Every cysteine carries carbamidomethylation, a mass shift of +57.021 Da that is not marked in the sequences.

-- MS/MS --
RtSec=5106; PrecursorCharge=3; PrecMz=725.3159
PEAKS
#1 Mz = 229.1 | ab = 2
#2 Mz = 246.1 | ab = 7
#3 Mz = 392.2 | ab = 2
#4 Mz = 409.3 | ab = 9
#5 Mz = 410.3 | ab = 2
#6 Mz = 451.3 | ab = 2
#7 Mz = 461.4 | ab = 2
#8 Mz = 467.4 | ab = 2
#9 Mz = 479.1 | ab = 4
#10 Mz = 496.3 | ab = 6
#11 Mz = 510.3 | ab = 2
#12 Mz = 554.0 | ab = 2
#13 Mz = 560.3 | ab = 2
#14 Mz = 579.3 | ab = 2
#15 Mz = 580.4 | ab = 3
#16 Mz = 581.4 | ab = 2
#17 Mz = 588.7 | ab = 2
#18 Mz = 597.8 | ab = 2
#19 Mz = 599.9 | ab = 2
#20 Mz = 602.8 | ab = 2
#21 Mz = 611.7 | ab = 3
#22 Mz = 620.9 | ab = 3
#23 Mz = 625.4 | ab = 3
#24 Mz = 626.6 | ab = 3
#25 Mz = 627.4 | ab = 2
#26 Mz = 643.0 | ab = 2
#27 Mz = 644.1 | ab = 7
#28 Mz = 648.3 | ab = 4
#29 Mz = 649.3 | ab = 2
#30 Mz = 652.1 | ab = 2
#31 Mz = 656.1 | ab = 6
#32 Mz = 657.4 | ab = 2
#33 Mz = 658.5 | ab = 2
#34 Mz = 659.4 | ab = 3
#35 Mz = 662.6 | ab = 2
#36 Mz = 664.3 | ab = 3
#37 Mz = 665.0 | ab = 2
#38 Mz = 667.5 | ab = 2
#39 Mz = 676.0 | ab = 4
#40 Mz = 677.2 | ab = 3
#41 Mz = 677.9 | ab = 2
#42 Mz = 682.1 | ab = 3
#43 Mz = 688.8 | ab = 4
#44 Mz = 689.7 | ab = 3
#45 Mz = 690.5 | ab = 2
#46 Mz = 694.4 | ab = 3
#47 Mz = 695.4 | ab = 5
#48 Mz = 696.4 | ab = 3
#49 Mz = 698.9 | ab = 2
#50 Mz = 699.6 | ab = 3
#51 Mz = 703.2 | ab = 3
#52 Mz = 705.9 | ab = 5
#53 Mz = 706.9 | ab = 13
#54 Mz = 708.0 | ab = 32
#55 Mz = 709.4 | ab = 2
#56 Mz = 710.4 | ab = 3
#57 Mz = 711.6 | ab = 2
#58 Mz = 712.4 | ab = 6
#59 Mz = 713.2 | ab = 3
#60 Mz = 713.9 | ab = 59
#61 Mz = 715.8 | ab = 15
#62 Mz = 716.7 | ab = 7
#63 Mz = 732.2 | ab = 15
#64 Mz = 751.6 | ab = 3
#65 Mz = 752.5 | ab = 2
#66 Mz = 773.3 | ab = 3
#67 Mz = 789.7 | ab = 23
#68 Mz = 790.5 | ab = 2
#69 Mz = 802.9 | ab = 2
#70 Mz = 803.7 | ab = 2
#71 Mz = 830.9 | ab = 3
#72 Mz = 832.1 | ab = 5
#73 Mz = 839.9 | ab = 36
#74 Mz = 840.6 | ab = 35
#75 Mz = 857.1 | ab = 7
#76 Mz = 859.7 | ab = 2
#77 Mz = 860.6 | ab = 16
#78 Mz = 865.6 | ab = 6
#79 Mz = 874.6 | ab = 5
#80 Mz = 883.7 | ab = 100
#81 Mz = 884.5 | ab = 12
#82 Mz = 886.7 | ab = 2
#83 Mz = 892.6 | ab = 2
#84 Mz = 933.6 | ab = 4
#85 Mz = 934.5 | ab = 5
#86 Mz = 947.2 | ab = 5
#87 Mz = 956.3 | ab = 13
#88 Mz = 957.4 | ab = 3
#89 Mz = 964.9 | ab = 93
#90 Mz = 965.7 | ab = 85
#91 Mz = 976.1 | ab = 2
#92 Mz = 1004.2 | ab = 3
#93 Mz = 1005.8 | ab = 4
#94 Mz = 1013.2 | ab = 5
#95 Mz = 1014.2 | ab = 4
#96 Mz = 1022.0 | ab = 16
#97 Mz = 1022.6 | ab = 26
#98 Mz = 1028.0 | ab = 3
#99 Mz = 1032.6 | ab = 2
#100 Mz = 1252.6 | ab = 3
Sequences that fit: {"MNYSTDPIGYVCDTSWHK": 0.99}
Modified residues: only the fixed ones | Chemical formula: C95H136N24O31S2 | Monoisotopic mass: 2172.9245 Da | Precursor error: +0.6 ppm | Intensity explained: 40% | Bond coverage: 9 of 17 | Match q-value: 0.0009 | Protein: dTTP/UTP pyrophosphatase (YOR111W, Q99210) | Measured neutral mass: 2172.926 Da | Order not fixed by the main ion series: P7-I8, G9-V11, D13-K18
Annotation: 246.1 (b2); 409.3 (b3); 410.3 (b3 iso1); 496.3 (b4); 579.3 (b5-H2O); 694.4 (b6-H2O); 712.4 (b6); 732.2 (y12^2); 773.3 (y6); 789.7 (y13^2); 839.9 (y14^2); 883.7 (y15^2); 933.6 (y7); 956.3 (y16-H2O^2); 964.9 (y16^2); 1022.0 (y17^2); 1252.6 (y10)

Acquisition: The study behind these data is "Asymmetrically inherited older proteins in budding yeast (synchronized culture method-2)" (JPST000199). This sample is of Saccharomyces cerevisiae origin. Conditions of this sample: run type: fraction series; material: daughter cells; time: one synchronized cell cycle from virgin G1 cells; fraction: 9. The digest was prepared with trypsin. Acquired on LTQ Orbitrap. Fragment masses are of low resolution, good to about 0.5 m/z.